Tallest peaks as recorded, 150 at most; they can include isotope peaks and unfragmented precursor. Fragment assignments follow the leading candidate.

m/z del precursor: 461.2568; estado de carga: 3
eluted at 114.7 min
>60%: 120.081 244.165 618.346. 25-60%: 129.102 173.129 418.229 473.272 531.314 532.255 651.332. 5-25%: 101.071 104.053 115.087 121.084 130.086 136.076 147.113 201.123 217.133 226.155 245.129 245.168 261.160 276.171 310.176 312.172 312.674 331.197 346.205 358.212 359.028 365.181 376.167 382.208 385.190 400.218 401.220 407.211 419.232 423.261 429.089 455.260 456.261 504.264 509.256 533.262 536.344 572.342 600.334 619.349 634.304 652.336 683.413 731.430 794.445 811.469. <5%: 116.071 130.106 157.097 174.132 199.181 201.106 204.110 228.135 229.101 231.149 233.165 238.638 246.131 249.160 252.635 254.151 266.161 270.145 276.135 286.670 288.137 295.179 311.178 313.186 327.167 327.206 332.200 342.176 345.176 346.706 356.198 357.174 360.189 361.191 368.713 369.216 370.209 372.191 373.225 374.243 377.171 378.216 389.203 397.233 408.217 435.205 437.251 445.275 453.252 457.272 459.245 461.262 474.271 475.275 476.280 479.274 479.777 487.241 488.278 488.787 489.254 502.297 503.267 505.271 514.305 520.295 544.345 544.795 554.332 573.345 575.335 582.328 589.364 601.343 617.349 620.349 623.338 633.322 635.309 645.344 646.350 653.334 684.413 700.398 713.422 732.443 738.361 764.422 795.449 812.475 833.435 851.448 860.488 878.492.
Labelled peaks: y6 at 618.346 | imm(F) at 120.081 | y2 at 244.165 | y4 at 418.229 | y1-H2O at 129.102 | LS-CO internal at 173.129 | b5 at 651.332 | y5 at 531.314 | y6 isotope at 619.349 | y3 at 331.197 | y1 at 147.113 | y7 at 731.430 | LS internal at 201.123 | imm(M) at 104.053 | b4 at 504.264 | y2-H2O at 226.155 | b3 at 407.211 | b2 at 276.171 | PF-CO internal at 217.133 | MPF internal at 376.167 | PF internal at 245.129 | b5 isotope at 652.336 | y4 isotope at 419.232 | PFL internal at 358.212 | y2 isotope at 245.168 | b5-NH3 at 634.304 | FL internal at 261.160 | y4-H2O at 400.218 | y1-NH3 at 130.086 | imm(F) isotope at 121.084 | y6-H2O at 600.334 | b3-H2O at 389.203 | b4 isotope at 505.271 | b6 at 764.422 | PF internal isotope at 246.131 | FL-CO internal at 233.165 | b7 at 851.448 | y6 2nd isotope at 620.349 | MP internal at 229.101 | b4-NH3 at 487.241 | b3 isotope at 408.217 | a5 at 623.338 | b5-H2O at 633.322 | y5 2+ at 266.161 | b5-NH3 isotope at 635.309 | y7-H2O at 713.422 | MPF internal isotope at 377.171 | y9 2+ at 488.278 | LS-CO internal isotope at 174.132 | y9-H2O 2+ at 479.274 | y3-H2O 2+ at 157.097 | y10-H2O 2+ at 544.795 | MPFL internal at 489.254 | b7-H2O at 833.435 | y8 at 878.492 | b5 2nd isotope at 653.334 | y3-H2O at 313.186 | y3 isotope at 332.200 | y8-H2O at 860.488 | y1-H2O isotope at 130.106 | b3 2+ at 204.110 | y4-NH3 2+ at 201.106 | y9-H2O 2+ isotope at 479.777 | y6-H2O isotope at 601.343 | b4 2+ at 252.635
Top candidate: FKMPFLSISSPK 99%
Calculated monoisotopic mass: 1380.7475 Da
Explained intensity: 66%
Backbone bonds with an ion: 10 of 11
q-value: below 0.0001
Probably co-isolated: KSGSLVQFLLYK, 3+, precursor 461.61. Ions: y2 at 310.176 | b4 at 360.189 | y3 at 423.261 | b5 at 473.272 | y4 at 536.344 | b6 at 572.342 | y5 at 683.413 | b7 at 700.398 | y6 at 811.469

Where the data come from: The study's record names Homo sapiens and Mus musculus. The proteins underwent trypsin digestion. Acquisition instrument: Q Exactive.